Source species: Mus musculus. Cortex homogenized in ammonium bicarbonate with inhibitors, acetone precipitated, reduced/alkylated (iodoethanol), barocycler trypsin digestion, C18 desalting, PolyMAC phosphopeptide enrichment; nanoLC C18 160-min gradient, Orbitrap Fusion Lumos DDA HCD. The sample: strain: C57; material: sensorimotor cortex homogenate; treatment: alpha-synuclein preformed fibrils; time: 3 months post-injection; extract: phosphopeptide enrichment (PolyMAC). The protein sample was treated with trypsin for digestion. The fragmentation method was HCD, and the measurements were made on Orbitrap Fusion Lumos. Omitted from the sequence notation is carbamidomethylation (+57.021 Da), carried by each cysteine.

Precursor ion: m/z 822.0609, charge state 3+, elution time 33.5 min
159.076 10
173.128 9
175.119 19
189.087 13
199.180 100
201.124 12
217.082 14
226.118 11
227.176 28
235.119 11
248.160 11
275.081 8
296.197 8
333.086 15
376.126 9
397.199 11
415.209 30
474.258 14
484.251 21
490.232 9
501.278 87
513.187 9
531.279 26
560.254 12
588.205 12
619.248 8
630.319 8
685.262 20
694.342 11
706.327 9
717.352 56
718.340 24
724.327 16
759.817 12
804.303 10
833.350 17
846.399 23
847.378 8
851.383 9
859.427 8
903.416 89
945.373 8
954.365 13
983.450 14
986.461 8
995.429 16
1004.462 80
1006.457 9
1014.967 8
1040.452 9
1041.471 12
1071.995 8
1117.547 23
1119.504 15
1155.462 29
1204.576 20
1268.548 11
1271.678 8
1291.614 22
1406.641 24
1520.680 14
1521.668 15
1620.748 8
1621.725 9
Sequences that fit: {"IISANGCKVDN[+0.9840]SSLTGESEPQTR": 0.98}
Modified residues: deamidation on N11
Formula: C99H166N30O41S
Intensity explained: 60%
Backbone bonds with an ion: 15 of 22
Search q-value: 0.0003
Species: Mus musculus
Measured neutral mass: 2463.161 Da
Stretches of unproven order: S3-N5, G6-K8, P20-T22
Interpreted peaks: 159.076 int. SA, 173.128 int. IS-CO, 175.119 y1, 189.087 int. ES-CO, 199.180 a2, 201.124 int. IS, 217.082 int. ES, 226.118 int. PQ, 227.176 b2, 296.197 b3-H2O, 484.251 y4-NH3, 501.278 y4, 630.319 y5, 717.352 y6, 846.399 y7, 903.416 y8, 983.450 y18(2+), 986.461 y9-H2O, 1004.462 y9, 1117.547 y10, 1119.504 y21(2+), 1204.576 y11, 1291.614 y12, 1406.641 y13, 1521.668 y14, 1620.748 y15